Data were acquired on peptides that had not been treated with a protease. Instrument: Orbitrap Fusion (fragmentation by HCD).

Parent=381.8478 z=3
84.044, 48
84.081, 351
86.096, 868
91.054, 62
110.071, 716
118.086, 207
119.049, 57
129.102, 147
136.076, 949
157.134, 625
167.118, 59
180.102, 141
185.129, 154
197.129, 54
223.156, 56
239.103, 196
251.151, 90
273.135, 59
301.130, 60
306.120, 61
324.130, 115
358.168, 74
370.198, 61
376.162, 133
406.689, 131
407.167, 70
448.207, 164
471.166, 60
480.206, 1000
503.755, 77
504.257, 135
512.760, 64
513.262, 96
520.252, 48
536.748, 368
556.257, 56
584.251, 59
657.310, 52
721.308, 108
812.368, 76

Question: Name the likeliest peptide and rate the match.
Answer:
1) ALM(ox)GEHIHYG, probability 99%

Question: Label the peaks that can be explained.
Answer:
immonium E-18	84.04
immonium L/I	86.10
immonium H	110.07
immonium Y	136.08
a2	157.13
b2-18	167.12
b2	185.13
internal HI-28	223.16
y2	239.10
internal HI	251.15
internal HY-28	273.14
internal HY	301.13
internal GEH-18	306.12
internal GEH	324.13
y9(3+)	358.17
y3	376.16
y7(2+)	406.69
y8-64(2+)	448.21
internal M(ox)GEH	471.17
y8(2+)	480.21
y9(2+)	536.75
y7	812.37